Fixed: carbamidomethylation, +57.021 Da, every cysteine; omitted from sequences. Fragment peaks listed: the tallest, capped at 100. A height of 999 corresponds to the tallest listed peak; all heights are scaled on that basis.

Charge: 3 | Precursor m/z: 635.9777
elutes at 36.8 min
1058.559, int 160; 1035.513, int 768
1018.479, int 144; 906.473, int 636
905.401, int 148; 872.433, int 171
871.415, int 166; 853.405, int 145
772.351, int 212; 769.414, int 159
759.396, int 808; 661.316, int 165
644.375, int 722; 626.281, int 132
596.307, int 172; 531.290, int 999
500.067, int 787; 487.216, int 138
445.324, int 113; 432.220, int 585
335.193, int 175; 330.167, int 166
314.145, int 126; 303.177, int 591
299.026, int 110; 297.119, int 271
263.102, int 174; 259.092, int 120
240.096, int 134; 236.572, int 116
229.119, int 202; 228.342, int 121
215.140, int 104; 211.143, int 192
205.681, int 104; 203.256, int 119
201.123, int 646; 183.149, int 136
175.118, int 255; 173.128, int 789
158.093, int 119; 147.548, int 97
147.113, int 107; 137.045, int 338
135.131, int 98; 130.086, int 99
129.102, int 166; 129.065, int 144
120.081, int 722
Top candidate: SLEEGQQVEFDIVEGAR
Estimated probability: 99%
Theoretical neutral mass: 1904.9116 Da
Mass error: -0.2 ppm
Explained intensity: 68%
Backbone bonds with an ion: 11 of 16
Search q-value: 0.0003
Measured neutral mass: 1904.911 Da
Order not shown by the fragments: S1-L2, E4-Q7, G15-A16
Peak assignments: y5 = 531.29, y7 = 759.40, a2 = 173.13, y9 = 1035.51, imm. F = 120.08, y6 = 644.38, b2 = 201.12, y8 = 906.47, y3 = 303.18, y4 = 432.22, y1 = 175.12, b7 = 772.35, VE internal = 229.12, FD internal = 263.10, b8 = 871.42, b3 = 330.17, y15²⁺ = 853.41, GA internal = 129.07, y9-NH3 = 1018.48, b6-H2O = 626.28, GQQ internal = 314.15, EE internal = 259.09, y1-NH3 = 158.09

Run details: The digest was prepared with trypsin. The mass spectrometer used was Q Exactive HF, with HCD as the fragmentation method.